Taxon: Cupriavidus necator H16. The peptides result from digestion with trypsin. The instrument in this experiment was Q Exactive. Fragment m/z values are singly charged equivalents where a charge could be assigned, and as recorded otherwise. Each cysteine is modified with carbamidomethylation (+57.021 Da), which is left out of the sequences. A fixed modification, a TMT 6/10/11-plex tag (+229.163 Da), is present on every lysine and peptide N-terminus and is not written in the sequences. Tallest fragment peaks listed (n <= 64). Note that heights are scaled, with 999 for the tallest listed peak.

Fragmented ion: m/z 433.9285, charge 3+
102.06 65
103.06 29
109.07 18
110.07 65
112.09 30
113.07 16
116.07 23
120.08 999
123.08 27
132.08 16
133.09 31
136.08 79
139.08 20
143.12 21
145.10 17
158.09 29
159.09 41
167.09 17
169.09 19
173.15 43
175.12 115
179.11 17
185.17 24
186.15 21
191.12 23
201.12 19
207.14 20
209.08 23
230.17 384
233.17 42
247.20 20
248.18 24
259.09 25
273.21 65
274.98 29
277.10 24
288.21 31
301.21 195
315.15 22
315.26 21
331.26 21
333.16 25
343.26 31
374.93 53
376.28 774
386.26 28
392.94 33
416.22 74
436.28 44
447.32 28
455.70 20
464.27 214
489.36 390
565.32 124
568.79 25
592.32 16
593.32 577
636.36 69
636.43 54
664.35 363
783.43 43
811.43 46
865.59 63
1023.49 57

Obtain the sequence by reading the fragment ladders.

The neutral mass is 1298.764 Da for the 3+ precursor at m/z 433.9285.

y series, read from the C-terminus, starting from water plus a proton (19.018):
y1 376.28: +357.26 = K(+229.16)
y2 489.36: +113.08 = L/I
y3 636.43: +147.07 = F
Step from the final y ion to the whole peptide (MH+): 663.34 = a stretch that the mass alone does not identify

Here is the b series, read from the N-terminus and starting from a proton (1.007):
b1 301.21: +300.20 = A with the terminal +229.16
b2 464.27: +163.06 = Y
b3 593.32: +129.05 = E
b4 664.35: +71.03 = A
b5 811.43: +147.08 = F
What remains between the final b ion and the whole peptide (MH+, less water)? 470.33 = a mass that would fit K(+229.16) + L/I

Matched peptide: AYEAFLK. Calculated mass: 1298.764 Da. These steps cannot tell L from I.

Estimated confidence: near certain, 99%
Explained peaks: 120.08 imm. F, 376.28 y(1)+, 593.32 b(3)+, 489.36 y(2)+, 230.17 whole tag, 664.35 b(4)+, 464.27 b(2)+, 301.21 b(1)+, 565.32 a(3)+, 136.08 imm. Y, 636.36 a(4)+, 273.21 a(1)+, 102.06 imm. E, 636.43 y(3)+, 811.43 b(5)+, 436.28 a(2)+, 783.43 a(5)+